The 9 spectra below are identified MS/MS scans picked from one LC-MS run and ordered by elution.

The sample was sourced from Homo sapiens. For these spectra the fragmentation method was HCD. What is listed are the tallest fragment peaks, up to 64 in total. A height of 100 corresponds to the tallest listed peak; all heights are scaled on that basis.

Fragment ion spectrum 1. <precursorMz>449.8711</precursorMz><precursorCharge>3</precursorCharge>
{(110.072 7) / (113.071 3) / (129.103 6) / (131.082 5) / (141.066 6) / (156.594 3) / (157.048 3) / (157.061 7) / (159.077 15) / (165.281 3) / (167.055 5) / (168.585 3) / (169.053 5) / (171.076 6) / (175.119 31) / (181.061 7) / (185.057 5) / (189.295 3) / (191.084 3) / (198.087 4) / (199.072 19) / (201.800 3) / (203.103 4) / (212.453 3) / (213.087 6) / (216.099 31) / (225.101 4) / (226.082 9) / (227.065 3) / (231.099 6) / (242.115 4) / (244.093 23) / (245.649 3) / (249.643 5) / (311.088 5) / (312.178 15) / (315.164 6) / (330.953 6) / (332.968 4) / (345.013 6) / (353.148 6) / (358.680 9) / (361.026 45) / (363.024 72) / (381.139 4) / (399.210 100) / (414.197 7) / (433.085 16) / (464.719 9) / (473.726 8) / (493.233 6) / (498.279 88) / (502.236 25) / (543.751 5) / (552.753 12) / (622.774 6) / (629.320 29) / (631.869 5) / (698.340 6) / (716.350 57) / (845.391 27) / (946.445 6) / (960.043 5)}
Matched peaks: 399.210 y3+, 498.279 y4+, 716.350 y6+, 216.099 a2+, 175.119 y1+, 629.320 y5+, 845.391 y7+, 502.236 y9++, 244.093 b2+, 312.178 y2+, 159.077 internal TG, 226.082 b2-H2O+, 464.719 y8-H2O++, 358.680 y6++, 473.726 y8++, 414.197 y7-H2O++, 110.072 imm(H), 698.340 y6-H2O+, 141.066 internal TG-H2O, 946.445 y8+, 315.164 y5++, 493.233 y9-H2O++, 213.087 internal ET-H2O, 231.099 internal ET, 543.751 y10-H2O++, 249.643 y4++, 131.082 internal TG-CO, 225.101 internal SH, 203.103 internal ET-CO, 227.065 b2-NH3+, 156.594 y2++
Likeliest peptide: NETGTESMVSHR, confident
Elemental formula: C52H86N18O22S
Order not shown by the fragments: N1-E2

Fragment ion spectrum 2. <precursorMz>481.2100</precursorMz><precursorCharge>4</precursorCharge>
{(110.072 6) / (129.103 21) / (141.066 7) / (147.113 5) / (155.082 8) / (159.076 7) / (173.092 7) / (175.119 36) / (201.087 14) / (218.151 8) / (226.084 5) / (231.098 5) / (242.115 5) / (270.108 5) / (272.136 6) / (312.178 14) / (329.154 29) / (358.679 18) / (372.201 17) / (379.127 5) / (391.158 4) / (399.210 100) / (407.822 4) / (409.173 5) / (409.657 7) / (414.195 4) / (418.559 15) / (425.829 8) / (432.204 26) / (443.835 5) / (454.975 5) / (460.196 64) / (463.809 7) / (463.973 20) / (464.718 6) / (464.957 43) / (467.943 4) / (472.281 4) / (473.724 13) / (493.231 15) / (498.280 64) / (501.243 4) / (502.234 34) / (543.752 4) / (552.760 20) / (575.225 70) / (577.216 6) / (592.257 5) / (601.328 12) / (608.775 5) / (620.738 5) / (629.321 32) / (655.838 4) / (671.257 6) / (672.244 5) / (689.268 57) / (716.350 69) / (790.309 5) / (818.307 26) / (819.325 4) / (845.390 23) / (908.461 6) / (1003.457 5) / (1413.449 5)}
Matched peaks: 399.210 y3+, 575.225 b5+, 716.350 y6+, 460.196 b4+, 498.280 y4+, 689.268 b6+, 175.119 y1+, 502.234 y9++, 629.321 y5+, 329.154 b3+, 818.307 b7+, 432.204 a4+, 845.390 y7+, 552.760 y10++, 358.679 y6++, 493.231 y9-H2O++, 312.178 y2+, 473.724 y8++, 141.066 internal TG-H2O, 159.076 internal TG, 409.657 b7++, 272.136 b2+, 464.718 y8-H2O++, 671.257 b6-H2O+, 110.072 imm(H), 231.098 internal ET, 672.244 b6-NH3+, 1003.457 y9+, 414.195 y7-H2O++, 543.752 y10-H2O++
Likeliest peptide: RDGMDNETGTESMVSHR, confident
Elemental formula: C73H120N26O31S2
Order not shown by the fragments: R1-D2

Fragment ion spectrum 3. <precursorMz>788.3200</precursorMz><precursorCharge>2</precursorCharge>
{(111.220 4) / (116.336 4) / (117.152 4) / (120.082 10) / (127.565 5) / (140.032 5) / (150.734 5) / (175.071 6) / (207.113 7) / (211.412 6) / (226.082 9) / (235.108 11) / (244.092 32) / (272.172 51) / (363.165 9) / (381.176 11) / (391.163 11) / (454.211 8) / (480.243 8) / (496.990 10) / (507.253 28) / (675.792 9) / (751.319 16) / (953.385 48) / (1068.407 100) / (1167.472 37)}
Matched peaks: 1068.407 y10+, 953.385 y9+, 1167.472 y11+, 244.092 b3-H2O+, 507.253 y5+, 751.319 y7+, 235.108 internal SF, 391.163 b4-H2O+, 120.082 imm(F), 207.113 internal SF-CO, 175.071 b2+
Likeliest peptide: SSSFVDSDEDGSTSR, fairly confident
Elemental formula: C61H94N18O31
Order not shown by the fragments: S3-F4, S7-D8, E9-D10, G11-R15

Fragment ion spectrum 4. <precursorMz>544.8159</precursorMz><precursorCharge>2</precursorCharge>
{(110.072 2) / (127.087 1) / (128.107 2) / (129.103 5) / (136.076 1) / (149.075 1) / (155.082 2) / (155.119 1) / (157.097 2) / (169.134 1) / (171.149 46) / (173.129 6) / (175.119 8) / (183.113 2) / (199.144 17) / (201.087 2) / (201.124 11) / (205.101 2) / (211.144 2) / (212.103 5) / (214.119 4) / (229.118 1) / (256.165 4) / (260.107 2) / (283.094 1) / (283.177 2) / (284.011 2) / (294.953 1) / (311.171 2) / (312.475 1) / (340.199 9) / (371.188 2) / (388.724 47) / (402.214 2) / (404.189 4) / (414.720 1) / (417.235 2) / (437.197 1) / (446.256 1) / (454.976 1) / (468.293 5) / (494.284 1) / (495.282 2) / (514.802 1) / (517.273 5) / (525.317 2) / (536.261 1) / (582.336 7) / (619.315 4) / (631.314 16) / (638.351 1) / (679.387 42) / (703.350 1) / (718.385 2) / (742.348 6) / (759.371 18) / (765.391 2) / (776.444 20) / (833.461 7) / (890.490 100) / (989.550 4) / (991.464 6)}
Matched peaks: 890.490 y10+, 388.724 y8++, 171.149 a2+, 679.387 y7+, 776.444 y8+, 199.144 b2+, 340.199 y7++, 175.119 y1+, 582.336 y6+, 833.461 y9+, 468.293 y4+, 212.103 internal GGP, 129.103 internal VG-CO, 989.550 y11+, 214.119 internal VGG, 256.165 b3+, 155.082 internal GP, 311.171 internal VGGP, 417.235 y9++, 525.317 y5+, 157.097 internal VG, 495.282 y11++, 718.385 b9+, 127.087 internal GP-CO
Likeliest peptide: VVGGPPGGPPVR, confident
Elemental formula: C49H81N15O13
Order not shown by the fragments: P10-V11

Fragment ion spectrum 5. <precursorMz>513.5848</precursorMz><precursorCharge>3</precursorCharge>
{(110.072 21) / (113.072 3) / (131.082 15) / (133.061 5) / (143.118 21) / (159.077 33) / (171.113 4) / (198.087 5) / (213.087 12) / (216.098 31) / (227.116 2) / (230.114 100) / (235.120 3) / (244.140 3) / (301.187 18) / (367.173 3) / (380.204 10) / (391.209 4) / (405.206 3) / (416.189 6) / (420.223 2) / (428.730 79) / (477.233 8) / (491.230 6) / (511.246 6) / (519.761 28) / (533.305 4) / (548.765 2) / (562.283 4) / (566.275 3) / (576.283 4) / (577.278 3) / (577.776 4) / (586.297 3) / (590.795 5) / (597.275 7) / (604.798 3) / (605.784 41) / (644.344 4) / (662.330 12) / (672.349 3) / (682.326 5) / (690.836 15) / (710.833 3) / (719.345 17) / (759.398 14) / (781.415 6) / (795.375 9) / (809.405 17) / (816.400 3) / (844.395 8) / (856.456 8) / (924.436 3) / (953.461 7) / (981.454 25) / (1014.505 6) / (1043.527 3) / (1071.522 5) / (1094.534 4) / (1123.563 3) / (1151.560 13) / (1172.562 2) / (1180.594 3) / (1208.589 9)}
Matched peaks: 230.114 y2+, 605.784 y11++, 159.077 b2+, 216.098 b3+, 519.761 y9++, 110.072 imm(H), 719.345 y14++, 131.082 a2+, 690.836 y13++, 662.330 y12++, 213.087 y2-NH3+, 795.375 y7+, 597.275 y11-NH3++, 416.189 internal GDSR, 511.246 y9-NH3++, 198.087 b3-H2O+, 133.061 y1+, 682.326 y13-NH3++, 566.275 internal PPSFH, 244.140 internal SR, 235.120 internal HP, 367.173 y3+, 710.833 y14-NH3++, 577.278 y10++, 1172.562 b12+
Likeliest peptide: TGGIGDSRPPSFHPN, confident
Elemental formula: C66H99N21O22
Order not shown by the fragments: S7-R8, P9-F12
Looks chimeric with: AVPPELTGSR (2+, m/z 513.78): 171.113 b2+, 420.223 y4+, 533.305 y5+, 759.398 y7+, 856.456 y8+

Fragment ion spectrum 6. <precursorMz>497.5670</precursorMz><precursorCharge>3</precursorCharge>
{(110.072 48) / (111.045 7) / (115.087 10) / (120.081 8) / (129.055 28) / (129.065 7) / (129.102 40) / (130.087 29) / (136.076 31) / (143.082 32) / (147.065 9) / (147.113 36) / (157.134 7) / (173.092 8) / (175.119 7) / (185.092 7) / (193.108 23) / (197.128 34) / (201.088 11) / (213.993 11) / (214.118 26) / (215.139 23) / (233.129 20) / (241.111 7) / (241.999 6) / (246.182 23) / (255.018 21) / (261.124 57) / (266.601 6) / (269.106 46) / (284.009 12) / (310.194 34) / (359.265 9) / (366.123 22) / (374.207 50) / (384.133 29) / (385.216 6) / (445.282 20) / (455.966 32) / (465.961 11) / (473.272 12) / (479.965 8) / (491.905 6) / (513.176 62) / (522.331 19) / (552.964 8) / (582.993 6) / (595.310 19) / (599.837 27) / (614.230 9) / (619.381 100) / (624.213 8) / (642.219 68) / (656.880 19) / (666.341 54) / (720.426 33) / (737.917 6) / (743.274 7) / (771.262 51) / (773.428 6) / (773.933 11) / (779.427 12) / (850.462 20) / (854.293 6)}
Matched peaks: 619.381 y5+, 642.219 b5+, 513.176 b4+, 261.124 internal PY, 771.262 b6+, 374.207 internal PYL, 110.072 imm(H), 269.106 b2+, 129.102 y1-H2O+, 147.113 y1+, 310.194 y5++, 720.426 y6+, 136.076 imm(Y), 130.087 y1-NH3+, 384.133 b3+, 246.182 y2+, 366.123 b3-H2O+, 233.129 internal PY-CO, 522.331 y4+, 473.272 internal PYLV, 359.265 y3+, 624.213 b5-H2O+, 241.111 a2+, 854.293 b7-H2O+
Likeliest peptide: HMDEEETPYLVK, confident
Elemental formula: C65H99N15O23S
Order not shown by the fragments: H1-M2

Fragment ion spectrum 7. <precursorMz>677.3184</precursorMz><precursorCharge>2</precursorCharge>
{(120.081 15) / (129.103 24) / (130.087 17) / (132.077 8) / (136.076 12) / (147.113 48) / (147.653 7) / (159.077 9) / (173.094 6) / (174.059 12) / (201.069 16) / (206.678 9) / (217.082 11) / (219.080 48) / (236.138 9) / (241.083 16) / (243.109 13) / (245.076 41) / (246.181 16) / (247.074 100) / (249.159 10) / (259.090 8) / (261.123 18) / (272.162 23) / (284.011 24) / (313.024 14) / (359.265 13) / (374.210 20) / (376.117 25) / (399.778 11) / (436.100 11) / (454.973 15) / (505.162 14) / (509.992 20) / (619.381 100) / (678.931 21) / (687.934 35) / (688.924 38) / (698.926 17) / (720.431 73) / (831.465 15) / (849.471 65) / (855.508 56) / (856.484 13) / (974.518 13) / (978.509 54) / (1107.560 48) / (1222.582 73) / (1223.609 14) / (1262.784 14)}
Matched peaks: 619.381 y5+, 247.074 b2+, 720.431 y6+, 1222.582 y10+, 849.471 y7+, 978.509 y8+, 147.113 y1+, 219.080 a2+, 1107.560 y9+, 245.076 internal DE, 376.117 b3+, 129.103 y1-H2O+, 374.210 internal PYL, 261.123 internal PY, 130.087 y1-NH3+, 246.181 y2+, 831.465 y7-H2O+, 505.162 b4+, 359.265 y3+, 136.076 imm(Y), 217.082 internal DE-CO
Likeliest peptide: MDEEETPYLVK, confident
Elemental formula: C59H92N12O22S
Order not shown by the fragments: P7-Y8

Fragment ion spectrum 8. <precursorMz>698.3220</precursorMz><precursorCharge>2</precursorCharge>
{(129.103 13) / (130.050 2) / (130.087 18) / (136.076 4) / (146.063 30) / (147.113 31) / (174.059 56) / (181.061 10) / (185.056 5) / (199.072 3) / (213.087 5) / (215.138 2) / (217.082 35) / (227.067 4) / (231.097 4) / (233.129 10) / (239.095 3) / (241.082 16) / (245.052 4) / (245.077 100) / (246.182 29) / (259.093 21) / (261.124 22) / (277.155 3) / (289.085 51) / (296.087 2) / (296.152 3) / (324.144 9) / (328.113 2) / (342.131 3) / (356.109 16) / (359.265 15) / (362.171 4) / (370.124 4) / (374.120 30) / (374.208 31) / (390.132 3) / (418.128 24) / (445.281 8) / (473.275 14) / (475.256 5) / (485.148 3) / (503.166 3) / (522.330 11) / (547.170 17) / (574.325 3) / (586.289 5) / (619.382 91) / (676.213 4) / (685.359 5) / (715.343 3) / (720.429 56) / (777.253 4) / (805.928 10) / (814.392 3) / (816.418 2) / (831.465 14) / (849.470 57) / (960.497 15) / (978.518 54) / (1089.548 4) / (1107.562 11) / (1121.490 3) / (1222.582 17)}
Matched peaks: 245.077 internal DE, 619.382 y5+, 849.470 y7+, 720.429 y6+, 174.059 b1+, 978.518 y8+, 289.085 b2+, 217.082 internal DE-CO, 147.113 y1+, 374.208 internal PYL, 146.063 a1+, 374.120 internal DEE, 246.182 y2+, 418.128 b3+, 261.124 internal PY, 259.093 internal EE, 130.087 y1-NH3+, 547.170 b4+, 1222.582 y10+, 356.109 internal DEE-H2O, 241.082 internal EE-H2O, 359.265 y3+, 960.497 y8-H2O+, 831.465 y7-H2O+, 473.275 internal PYLV, 129.103 y1-H2O+, 1107.562 y9+, 522.330 y4+, 233.129 internal PY-CO, 475.256 internal TPYL, 213.087 internal ET-H2O, 676.213 b5+, 231.097 internal ET, 777.253 b6+, 362.171 internal TPY, 1089.548 y9-H2O+, 136.076 imm(Y), 227.067 internal DE-H2O, 503.166 internal DEEE, 277.155 internal YL, 390.132 a3+
Likeliest peptide: (ac)-MDEEETPYLVK, confident
Elemental formula: C61H94N12O23S
Order not shown by the fragments: none

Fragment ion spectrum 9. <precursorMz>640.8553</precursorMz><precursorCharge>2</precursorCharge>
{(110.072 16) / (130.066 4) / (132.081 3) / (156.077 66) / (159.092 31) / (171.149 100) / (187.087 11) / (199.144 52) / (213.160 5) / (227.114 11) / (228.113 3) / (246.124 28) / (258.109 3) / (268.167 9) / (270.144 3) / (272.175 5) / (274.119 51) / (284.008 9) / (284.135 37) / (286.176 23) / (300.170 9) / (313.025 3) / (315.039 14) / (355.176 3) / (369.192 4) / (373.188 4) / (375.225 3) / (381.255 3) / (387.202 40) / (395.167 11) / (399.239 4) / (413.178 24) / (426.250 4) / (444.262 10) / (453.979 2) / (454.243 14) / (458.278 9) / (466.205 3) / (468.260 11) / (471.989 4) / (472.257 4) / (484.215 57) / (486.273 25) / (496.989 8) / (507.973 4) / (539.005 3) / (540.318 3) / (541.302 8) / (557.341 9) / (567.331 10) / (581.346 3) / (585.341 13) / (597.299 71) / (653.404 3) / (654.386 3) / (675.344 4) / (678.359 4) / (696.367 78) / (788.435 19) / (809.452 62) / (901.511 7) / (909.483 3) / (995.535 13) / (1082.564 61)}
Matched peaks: 171.149 a2+, 696.367 y7+, 597.299 y6+, 156.077 y1+, 809.452 y8+, 1082.564 y10+, 484.215 y5+, 199.144 b2+, 274.119 internal SW, 387.202 internal SWL, 284.135 y3+, 159.092 imm(W), 246.124 internal SW-CO, 486.273 internal VSWL, 413.178 y4+, 286.176 b3+, 110.072 imm(H), 454.243 b4-H2O+, 995.535 y9+, 585.341 b5+, 395.167 y4-H2O+, 227.114 y2+, 567.331 b5-H2O+, 444.262 a4+, 268.167 b3-H2O+, 300.170 internal WL, 557.341 a5+, 213.160 internal LV, 272.175 internal WL-CO, 678.359 y7-H2O+, 399.239 internal WLV, 472.257 b4+, 373.188 internal VSW, 369.192 internal SWL-H2O, 258.109 internal AEG, 355.176 internal VSW-H2O, 466.205 y5-H2O+
Likeliest peptide: VVSWLVLAEGAH, confident
Elemental formula: C60H93N15O16
Order not shown by the fragments: none